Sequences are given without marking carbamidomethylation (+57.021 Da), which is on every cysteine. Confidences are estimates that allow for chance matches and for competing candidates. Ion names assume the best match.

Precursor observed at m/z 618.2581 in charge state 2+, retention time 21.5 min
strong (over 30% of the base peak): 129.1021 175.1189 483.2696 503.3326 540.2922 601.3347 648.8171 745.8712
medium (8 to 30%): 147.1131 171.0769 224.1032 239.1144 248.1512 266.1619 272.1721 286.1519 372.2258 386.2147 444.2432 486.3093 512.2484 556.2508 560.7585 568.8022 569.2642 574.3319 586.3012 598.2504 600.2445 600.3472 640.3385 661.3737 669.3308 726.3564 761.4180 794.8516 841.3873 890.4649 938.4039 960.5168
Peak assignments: 175.1189 -> y1, 540.2922 -> y6, 483.2696 -> y5, 569.2642 -> prec-H3PO4^2, 726.3564 -> y8, 512.2484 -> y11-H3PO4^2, 669.3308 -> y7, 598.2504 -> b7-H3PO4, 386.2147 -> y4, 841.3873 -> y9
Shortlist: {"GGLS(+79.97)DGEGPPGGR": "99%"}
Modifications: phosphorylation on S4; Molecular formula: C46H75N16O22P; Mass error: +3.0 ppm; Cleavages seen: 7 of 12; Protein match: Synaptic vesicle glycoprotein 2A (Sv2a, Q9JIS5); Protein positions: 124-136; Observed mass: 1234.502 Da

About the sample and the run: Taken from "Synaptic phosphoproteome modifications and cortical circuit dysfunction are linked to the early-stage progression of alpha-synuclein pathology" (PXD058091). The biological source of the sample is Mus musculus. Sample details: strain: C57; material: sensorimotor cortex homogenate; treatment: monomeric alpha-synuclein (control); time: 3 months post-injection; extract: phosphopeptide enrichment (PolyMAC). Digest: trypsin. Instrument: Orbitrap Fusion Lumos (fragmentation by HCD).